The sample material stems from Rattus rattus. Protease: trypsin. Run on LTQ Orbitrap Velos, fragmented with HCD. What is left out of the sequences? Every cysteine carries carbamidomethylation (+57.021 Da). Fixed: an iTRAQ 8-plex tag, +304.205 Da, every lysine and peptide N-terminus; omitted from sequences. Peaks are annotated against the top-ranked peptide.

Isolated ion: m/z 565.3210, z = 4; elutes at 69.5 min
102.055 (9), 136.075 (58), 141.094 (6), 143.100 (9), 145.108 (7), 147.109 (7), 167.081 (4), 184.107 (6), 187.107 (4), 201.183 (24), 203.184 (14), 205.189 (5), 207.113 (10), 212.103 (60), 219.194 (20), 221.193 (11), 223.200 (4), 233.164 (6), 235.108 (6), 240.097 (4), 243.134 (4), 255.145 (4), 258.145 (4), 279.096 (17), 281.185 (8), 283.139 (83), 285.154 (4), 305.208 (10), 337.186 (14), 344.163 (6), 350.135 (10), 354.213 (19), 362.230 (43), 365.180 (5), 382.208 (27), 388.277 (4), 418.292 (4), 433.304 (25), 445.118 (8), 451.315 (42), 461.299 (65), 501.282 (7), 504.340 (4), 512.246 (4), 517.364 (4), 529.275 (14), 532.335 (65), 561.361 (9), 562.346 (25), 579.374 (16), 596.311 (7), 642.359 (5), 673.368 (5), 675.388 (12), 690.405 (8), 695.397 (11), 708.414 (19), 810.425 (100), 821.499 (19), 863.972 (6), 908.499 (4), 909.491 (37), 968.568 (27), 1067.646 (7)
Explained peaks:
y1 +K	451.32
y2 +Q	579.37
y3 +E	708.41
y4 +L	821.50
y5 +F	968.57
y9^2+	675.39
y12^2+ +YDV	863.97
b1 +G	362.23
b2 +V	461.30
b3 +A	532.34
b4 +Y	695.40
b5 +D	810.43
b6 +V	909.49
y2-H2O	561.36
y2-NH3	562.35
y3-H2O	690.41
a2	433.30
a3	504.34
internal PN-CO	184.11
internal AY-CO	207.11
internal PN	212.10
internal AY	235.11
internal LE	243.13
internal YD	279.10
internal PNA	283.14
internal NAV	285.15
internal AYD	350.14
internal VPNA	382.21
internal PNAVF	529.28
internal PNAVFL	642.36
imm(E)	102.06
imm(Y)	136.08
intact tag	305.21
Leading candidate: GVAYDVPNAVFLEQK, 0.99
Modified residues: only the fixed ones
Mass error: -0.8 ppm
Share of listed intensity explained: 78%
Cleavages seen: 11 of 14
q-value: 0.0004
Precursor neutral mass: 2257.255 Da